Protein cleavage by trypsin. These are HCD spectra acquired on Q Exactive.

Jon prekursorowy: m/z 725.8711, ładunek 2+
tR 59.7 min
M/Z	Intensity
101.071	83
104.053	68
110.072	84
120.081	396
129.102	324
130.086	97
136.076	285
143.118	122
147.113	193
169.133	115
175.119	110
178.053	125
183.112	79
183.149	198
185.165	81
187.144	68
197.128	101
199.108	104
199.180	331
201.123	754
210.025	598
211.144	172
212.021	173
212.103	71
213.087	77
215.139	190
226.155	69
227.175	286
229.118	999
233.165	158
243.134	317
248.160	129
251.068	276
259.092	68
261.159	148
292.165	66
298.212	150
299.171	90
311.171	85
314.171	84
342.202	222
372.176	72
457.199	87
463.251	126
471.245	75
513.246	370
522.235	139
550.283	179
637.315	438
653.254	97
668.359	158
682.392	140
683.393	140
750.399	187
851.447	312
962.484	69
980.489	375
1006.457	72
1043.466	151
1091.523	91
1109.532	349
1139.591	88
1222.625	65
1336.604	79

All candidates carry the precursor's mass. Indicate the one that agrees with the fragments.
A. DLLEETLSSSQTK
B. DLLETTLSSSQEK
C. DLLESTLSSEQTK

A fits best.

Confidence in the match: very strong, 99%
Ion assignments:
mz,ion
147.113,y1 +K
248.160,y2 +T
463.251,y4 +SQ
550.283,y5 +S
637.315,y6 +S
750.399,y7 +L
851.447,y8 +T
980.489,y9 +E
1109.532,y10 +E
1222.625,y11 +L
668.359,y12++ +L
229.118,b2 +DL
342.202,b3 +L
471.245,b4 +E
129.102,y1-H2O
130.086,y1-NH3
962.484,y9-H2O
1091.523,y10-H2O
201.123,a2
187.144,internal TL-CO
197.128,internal TL-H2O
199.180,internal LL-CO
215.139,internal TL
227.175,internal LL
243.134,internal LE
259.092,internal EE
372.176,internal LEE
101.071,imm Q